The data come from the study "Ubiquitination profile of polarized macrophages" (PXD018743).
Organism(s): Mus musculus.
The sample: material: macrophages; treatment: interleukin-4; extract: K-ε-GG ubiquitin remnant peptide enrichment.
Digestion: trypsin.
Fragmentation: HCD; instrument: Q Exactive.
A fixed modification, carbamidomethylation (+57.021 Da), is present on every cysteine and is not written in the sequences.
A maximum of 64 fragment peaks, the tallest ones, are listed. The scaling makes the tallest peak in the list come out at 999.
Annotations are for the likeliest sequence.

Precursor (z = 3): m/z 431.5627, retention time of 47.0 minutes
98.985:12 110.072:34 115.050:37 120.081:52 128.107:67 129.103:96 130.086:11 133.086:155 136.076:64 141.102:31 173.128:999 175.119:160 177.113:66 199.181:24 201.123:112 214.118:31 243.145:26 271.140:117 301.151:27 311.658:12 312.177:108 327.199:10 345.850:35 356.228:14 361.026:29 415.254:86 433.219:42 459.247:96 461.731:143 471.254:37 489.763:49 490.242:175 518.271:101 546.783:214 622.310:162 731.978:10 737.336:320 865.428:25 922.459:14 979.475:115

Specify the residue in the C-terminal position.
Arginine, i.e. R.

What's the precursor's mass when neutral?
Evaluating 3 × (m/z − 1.00728) gives 1291.666 Da.

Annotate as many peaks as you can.
y1 +R 175.119; y2 +H 312.177; y3 +F 459.247; y4 +Y 622.310; y4++ 311.658; y5 +D 737.336; y6 +K[+114.0429] 979.475; y6++ 490.242; y7++ +I 546.783; b2 +SI 201.123; a2 173.128; internal IK[+114.0429] 356.228; internal IK[+114.0429]D 471.254; immonium H 110.072; immonium F 120.081; immonium Y 136.076

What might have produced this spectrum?
SIIK[+114.0429]DYFHR 99%

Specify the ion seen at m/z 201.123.
m/z 201.123 = b2; the first 2 residues (SI), charge 1+.

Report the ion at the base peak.
m/z 173.128: a2, the first 2 residues (SI), charge 1+, minus CO.

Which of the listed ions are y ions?
y1, y2, y3, y4, y5, y6 and y7.